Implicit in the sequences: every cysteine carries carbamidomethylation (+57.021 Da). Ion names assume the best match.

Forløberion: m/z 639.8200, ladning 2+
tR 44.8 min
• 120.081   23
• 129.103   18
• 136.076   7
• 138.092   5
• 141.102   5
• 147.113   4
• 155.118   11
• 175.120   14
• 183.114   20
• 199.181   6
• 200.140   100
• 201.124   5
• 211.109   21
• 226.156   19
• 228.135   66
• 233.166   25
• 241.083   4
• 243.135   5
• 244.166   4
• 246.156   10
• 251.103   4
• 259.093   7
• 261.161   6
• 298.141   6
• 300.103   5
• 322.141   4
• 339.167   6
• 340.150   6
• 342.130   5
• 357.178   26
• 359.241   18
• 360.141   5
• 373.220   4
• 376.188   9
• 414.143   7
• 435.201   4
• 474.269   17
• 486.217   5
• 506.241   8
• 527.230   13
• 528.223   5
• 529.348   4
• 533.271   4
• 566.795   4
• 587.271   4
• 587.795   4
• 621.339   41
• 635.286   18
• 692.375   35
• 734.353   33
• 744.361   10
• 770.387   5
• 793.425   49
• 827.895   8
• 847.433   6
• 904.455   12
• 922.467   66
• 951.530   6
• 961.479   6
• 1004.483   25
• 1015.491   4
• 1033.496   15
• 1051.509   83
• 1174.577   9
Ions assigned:
175.120 y1 +R
246.156 y2 +A
359.241 y3 +I
474.269 y4 +D
621.339 y5 +F
692.375 y6 +A
793.425 y7 +T
922.467 y8 +E
1051.509 y9 +E
228.135 b2 +NL
357.178 b3 +E
486.217 b4 +E
587.271 b5 +T
1033.496 b9
904.455 y8-H2O
211.109 b2-NH3
339.167 b3-H2O
340.150 b3-NH3
200.140 a2
241.083 int(EE-H2O)
243.135 int(LE)
259.093 int(EE)
342.130 int(EET-H2O)
360.141 int(EET)
376.188 int(FDI)
120.081 F immonium
Shortlist:
1. NLEETAFDIAR [99%]
Modified residues: none
Molecular formula: C55H87N15O20
Calculated monoisotopic mass: 1277.6252 Da
Error: +0.2 ppm
Explained intensity: 66%
Backbone bonds with an ion: 9 of 10
Source protein: Ankyrin repeat domain-containing protein 49 (ANKRD49, Q8WVL7)
Protein positions: 207-217
Taxon: Homo sapiens
Precursor neutral mass: 1277.625 Da
Residues the ladder does not order: N1-L2

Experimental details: Sampled organism(s): Homo sapiens. Fragmentation technique: HCD.